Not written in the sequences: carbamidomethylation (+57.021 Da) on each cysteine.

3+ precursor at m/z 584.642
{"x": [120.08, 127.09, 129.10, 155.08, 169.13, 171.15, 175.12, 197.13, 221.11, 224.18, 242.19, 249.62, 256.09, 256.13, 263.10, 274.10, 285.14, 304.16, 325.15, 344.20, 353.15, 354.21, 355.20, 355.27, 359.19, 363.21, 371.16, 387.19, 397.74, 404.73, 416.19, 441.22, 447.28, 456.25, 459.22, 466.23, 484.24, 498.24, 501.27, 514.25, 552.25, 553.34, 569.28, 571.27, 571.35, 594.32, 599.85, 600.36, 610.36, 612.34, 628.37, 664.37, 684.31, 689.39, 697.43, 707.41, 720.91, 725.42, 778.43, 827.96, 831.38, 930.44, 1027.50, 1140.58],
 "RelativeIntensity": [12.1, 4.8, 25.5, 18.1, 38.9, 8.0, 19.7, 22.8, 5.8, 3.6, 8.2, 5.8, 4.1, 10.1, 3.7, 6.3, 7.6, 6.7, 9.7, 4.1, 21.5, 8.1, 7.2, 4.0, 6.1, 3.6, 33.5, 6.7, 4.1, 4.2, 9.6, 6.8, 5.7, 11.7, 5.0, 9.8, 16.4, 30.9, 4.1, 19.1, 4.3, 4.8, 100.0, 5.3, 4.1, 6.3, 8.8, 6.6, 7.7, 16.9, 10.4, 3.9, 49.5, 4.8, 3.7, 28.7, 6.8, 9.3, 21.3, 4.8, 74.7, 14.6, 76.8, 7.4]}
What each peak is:
ion	m/z
y1	175.12
y2	304.16
y3	441.22
y3++	221.11
y4	498.24
y4++	249.62
y5	569.28
y5++	285.14
y6	684.31
y7	831.38
y7++	416.19
y8	930.44
y9	1027.50
y9++	514.25
y10	1140.58
b2	155.08
b3	256.13
b4	371.16
b5	484.24
b6	612.34
b7	725.42
b7++	363.21
y5-NH3	552.25
b4-H2O	353.15
b5-H2O	466.23
b6-H2O	594.32
b7-H2O	707.41
b7-H2O++	354.21
a2	127.09
a5	456.25
a7	697.43
int. PV-CO	169.13
int. PV	197.13
int. LK	242.19
int. GTD-H2O	256.09
int. FD	263.10
int. GTD	274.10
int. PVF	344.20
int. LKI	355.27
int. GTDL	387.19
int. PVFD	459.22
immonium F	120.08
Potential peptides:
1. PGTDLKIPVFDAGHER, probability 99%
Elemental formula: C78H122N22O24 | Explained intensity: 82% | Backbone bonds with an ion: 14 of 15 | Precursor neutral mass: 1750.904 Da

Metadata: This sample is of Homo sapiens origin. Which fragmentation method? HCD.